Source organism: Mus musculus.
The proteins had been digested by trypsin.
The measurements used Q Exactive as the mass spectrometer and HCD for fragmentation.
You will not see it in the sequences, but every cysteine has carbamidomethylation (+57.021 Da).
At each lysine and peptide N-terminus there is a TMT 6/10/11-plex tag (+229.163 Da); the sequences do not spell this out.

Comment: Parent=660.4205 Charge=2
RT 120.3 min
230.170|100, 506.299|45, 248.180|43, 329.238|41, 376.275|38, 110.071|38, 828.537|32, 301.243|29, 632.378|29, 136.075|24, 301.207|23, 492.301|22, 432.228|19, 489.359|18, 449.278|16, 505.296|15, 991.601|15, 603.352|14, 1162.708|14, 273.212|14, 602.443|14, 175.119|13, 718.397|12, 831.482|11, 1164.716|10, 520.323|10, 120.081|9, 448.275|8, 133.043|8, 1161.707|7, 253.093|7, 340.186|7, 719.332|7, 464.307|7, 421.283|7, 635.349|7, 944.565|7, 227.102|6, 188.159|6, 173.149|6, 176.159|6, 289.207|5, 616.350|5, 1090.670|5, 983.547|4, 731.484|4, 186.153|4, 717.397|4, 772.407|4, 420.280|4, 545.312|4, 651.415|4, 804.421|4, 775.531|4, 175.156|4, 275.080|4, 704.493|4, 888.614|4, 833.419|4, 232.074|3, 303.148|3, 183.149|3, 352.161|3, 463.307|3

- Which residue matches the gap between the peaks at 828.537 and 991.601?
  A residue mass of 163.063, that of tyrosine (Y), matches the observed gap of 163.064.

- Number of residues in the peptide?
  Number of residues: 7.

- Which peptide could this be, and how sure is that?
  VYPELLK - 0.99

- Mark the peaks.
  Y immonium = 136.075, whole tag = 230.170, a1 = 301.243, b1 = 329.238, int. PEL = 340.186, y1 = 376.275, a2 = 464.307, y2 = 489.359, b2 = 492.301, y3 = 602.443, parent-18^2 = 651.415, b4 = 718.397, y4 = 731.484, y5 = 828.537, b5 = 831.482, b6 = 944.565, y6 = 991.601

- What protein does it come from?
  Dynein axonemal assembly factor 5 (Dnaaf5, B9EJR8), residues 742 to 748.